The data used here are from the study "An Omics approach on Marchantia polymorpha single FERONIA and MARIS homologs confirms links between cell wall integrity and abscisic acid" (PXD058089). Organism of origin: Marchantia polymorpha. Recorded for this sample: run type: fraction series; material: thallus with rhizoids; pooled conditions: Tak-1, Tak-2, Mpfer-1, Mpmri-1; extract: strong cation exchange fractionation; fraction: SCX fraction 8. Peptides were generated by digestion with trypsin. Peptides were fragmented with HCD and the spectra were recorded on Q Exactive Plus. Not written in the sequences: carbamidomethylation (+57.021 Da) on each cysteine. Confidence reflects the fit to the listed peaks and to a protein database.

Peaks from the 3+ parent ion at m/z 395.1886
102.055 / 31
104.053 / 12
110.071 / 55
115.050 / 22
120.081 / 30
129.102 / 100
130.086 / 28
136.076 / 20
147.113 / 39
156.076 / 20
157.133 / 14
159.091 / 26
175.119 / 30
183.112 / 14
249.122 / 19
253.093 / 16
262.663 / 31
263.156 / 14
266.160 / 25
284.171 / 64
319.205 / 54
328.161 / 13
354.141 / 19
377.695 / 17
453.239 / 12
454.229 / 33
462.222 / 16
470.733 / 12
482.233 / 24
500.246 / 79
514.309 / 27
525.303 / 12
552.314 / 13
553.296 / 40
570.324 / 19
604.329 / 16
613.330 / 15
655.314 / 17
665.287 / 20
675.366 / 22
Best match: GGEWVNHAGEK - 0.99
Elemental formula: C51H74N16O17; Calculated mass: 1182.5418 Da; Precursor error: +1.8 ppm; Bonds covered: 5 of 10; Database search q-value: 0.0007; Measured neutral mass: 1182.544 Da
Peak assignments:
| m/z | ion |
|---|---|
| 102.055 | immonium E |
| 110.071 | immonium H |
| 115.050 | b2 |
| 129.102 | y1-H2O |
| 130.086 | y1-NH3 |
| 147.113 | y1 |
| 159.091 | immonium W |
| 328.161 | y6++ |
| 377.695 | y7++ |
| 462.222 | y8-NH3++ |
| 470.733 | y8++ |
| 655.314 | y6 |